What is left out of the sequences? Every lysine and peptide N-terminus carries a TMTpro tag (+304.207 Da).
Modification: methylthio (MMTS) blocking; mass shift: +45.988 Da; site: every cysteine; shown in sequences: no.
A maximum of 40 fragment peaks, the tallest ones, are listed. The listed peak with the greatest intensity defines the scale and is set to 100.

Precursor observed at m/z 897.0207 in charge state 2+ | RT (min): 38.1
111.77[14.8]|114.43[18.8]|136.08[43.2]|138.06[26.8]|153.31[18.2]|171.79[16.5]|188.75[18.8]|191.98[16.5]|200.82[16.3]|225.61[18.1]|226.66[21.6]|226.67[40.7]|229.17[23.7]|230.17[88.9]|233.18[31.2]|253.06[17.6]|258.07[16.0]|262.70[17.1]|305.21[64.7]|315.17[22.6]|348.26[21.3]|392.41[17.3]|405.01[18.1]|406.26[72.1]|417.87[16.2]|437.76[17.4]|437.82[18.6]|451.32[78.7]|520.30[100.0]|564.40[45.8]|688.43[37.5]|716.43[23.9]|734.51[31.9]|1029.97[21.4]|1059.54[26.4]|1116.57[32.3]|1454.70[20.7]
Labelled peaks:
451.32	y1 +K
564.40	y2 +L
734.51	y4 +GI
406.26	b1 +T
520.30	b2 +N
716.43	b4 +PV
1059.54	b7 +NND
1116.57	b8 +G
688.43	a4
305.21	intact tag
Best match: TNPVNNDGILK (99%)
Modified residues: only the fixed ones | Chemical formula: C66[13C]14H135N17[15N]4O24 | Share of listed intensity explained: 45% | Bond coverage: 7 of 10 | Protein's organism: Homo sapiens | Neutral mass: 1792.027 Da | Specificity: one end was not made by the enzyme | Residues whose order the peaks leave open: P3-V4, N5-D7

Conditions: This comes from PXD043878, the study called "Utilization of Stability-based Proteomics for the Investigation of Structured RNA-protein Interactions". The biological material was derived from Homo sapiens. The sample: strain: LNCaP; material: nuclear lysate. Proteins were subjected to digestion with trypsin. The instrument was Orbitrap Exploris 480, and the fragmentation method was HCD.